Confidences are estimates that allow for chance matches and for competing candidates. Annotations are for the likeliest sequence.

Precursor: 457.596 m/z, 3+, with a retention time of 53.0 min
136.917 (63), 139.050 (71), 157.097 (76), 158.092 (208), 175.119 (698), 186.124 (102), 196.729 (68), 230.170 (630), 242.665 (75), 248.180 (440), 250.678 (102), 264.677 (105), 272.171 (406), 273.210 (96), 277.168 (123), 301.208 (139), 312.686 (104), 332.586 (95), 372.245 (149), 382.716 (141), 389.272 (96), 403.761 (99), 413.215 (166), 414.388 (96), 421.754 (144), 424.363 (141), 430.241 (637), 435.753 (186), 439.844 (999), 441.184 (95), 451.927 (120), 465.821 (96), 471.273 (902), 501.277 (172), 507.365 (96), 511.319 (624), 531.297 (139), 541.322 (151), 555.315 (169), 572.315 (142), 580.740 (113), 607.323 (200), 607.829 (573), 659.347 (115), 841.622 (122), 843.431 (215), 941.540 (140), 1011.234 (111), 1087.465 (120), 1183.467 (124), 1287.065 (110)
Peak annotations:
y1-NH3+ 158.092
y1+ 175.119
cleaved tag 230.170
b3++ 264.677
a1+ 273.210
b1+ 301.208
b2+ 372.245
y4-NH3+ 413.215
y4+ 430.241
b7++ 435.753
b8++ 471.273
y5+ 501.277
b3-NH3+ 511.319
b10++ 555.315
y6+ 572.315
y7+ 659.347
y9+ 843.431
b8+ 941.540
Ranked matches:
1. [TMT6plex]-AARPSSAAPASR [very high]
Mods: a TMT 6/10/11-plex tag on the N-terminus
Formula: C54[13C]4H100N19[15N]O18
Calculated mass: 1369.7629 Da
Backbone bonds with an ion: 9 of 11
Protein's organism: Homo sapiens
Stretches of unproven order: P4-S5, P9-A10

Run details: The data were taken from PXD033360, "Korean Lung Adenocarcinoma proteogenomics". The sample originates from Homo sapiens. The protein sample was treated with trypsin for digestion. The instrument in this experiment was Q Exactive; ions were fragmented by HCD.